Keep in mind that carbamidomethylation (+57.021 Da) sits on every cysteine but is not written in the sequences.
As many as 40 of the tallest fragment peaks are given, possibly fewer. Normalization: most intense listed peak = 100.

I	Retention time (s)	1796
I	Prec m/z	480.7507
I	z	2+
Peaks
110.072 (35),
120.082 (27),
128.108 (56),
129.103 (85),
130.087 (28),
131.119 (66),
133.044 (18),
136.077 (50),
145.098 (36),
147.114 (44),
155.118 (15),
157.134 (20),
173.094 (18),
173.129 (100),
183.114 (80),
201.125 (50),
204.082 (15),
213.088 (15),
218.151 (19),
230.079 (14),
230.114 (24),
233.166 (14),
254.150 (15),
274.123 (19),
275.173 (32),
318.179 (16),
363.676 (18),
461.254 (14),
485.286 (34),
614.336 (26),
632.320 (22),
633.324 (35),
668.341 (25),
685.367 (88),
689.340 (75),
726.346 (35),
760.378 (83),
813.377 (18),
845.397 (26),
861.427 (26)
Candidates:
1. VTAGGGGWGAK	firm, 99%
Chemical formula: C42H65N13O13
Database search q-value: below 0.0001
Observed mass: 959.487 Da
Stretches of unproven order: none
Peaks accounted for: 147.11 is y1, 218.15 is y2, 275.17 is y3, 461.25 is y4, 632.32 is y7, 689.34 is y8, 760.38 is y9, 861.43 is y10, 201.13 is b2, 129.10 is y1-H2O, 130.09 is y1-NH3, 183.11 is b2-H2O, 254.15 is b3-H2O, 173.13 is a2, 145.10 is int. TA-CO, 173.09 is int. TA, 230.11 is int. TAG

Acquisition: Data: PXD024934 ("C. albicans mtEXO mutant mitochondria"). Taxon: Candida albicans. Recorded for this sample: material: isolated mitochondria; extract: FASP trypsin digest. Proteolysis was carried out with trypsin. Recorded with HCD fragmentation (instrument: LTQ Orbitrap Elite).